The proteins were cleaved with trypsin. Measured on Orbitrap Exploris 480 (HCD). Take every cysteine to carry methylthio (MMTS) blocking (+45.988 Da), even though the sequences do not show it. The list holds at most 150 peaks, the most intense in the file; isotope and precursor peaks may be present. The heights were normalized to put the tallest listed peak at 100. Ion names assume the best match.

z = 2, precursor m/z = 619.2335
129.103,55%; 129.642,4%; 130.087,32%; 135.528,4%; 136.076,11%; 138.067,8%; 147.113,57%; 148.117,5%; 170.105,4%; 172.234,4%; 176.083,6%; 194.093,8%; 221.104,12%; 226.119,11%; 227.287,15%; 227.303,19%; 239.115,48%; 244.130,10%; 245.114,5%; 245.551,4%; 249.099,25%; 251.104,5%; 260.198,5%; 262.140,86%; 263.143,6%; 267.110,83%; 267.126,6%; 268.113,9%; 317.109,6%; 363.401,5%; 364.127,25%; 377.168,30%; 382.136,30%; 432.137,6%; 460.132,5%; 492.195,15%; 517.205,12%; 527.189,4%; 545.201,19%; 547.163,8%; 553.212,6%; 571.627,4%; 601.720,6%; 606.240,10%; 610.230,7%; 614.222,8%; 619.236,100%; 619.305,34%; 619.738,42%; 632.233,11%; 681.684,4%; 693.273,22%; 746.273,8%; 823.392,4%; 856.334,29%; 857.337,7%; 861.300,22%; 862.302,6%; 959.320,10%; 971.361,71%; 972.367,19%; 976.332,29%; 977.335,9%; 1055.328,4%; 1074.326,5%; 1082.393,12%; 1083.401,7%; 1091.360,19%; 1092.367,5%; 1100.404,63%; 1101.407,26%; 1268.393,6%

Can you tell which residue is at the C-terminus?
The residue is lysine (K).

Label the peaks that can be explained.
147.113 -> y1, 262.140 -> y2, 377.168 -> y3, 492.195 -> y4, 606.240 -> y5, 693.273 -> y6, 856.334 -> y7, 971.361 -> y8, 1100.404 -> y9, 267.110 -> b2, 382.136 -> b3, 545.201 -> b4, 632.233 -> b5, 746.273 -> b6, 861.300 -> b7, 976.332 -> b8, 1091.360 -> b9, 129.103 -> y1-H2O, 130.087 -> y1-NH3, 244.130 -> y2-H2O, 245.114 -> y2-NH3, 1082.393 -> y9-H2O, 249.099 -> b2-H2O, 364.127 -> b3-H2O, 527.189 -> b4-H2O, 614.222 -> b5-H2O, 1074.326 -> b9-NH3, 239.115 -> a2, 517.205 -> a4, 610.230 -> precursor-H2O²⁺, 619.236 -> precursor²⁺, 251.104 -> internal-YS, 317.109 -> internal-SND, 432.137 -> internal-SNDD, 460.132 -> internal-NDDD, 136.076 -> imm Y, 148.117 -> y1 M+1, 263.143 -> y2 M+1, 268.113 -> b2 M+1, 619.738 -> precursor²⁺ M+1, 857.337 -> y7 M+1, 862.302 -> b7 M+1, 972.367 -> y8 M+1, 977.335 -> b8 M+1, 1083.401 -> y9-H2O M+1, 1092.367 -> b9 M+1, 1101.407 -> y9 M+1

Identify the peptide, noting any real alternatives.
{"HEDYSNDDDK": 0.99}

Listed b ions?
b2, b3, b4, b5, b6, b7, b8 and b9.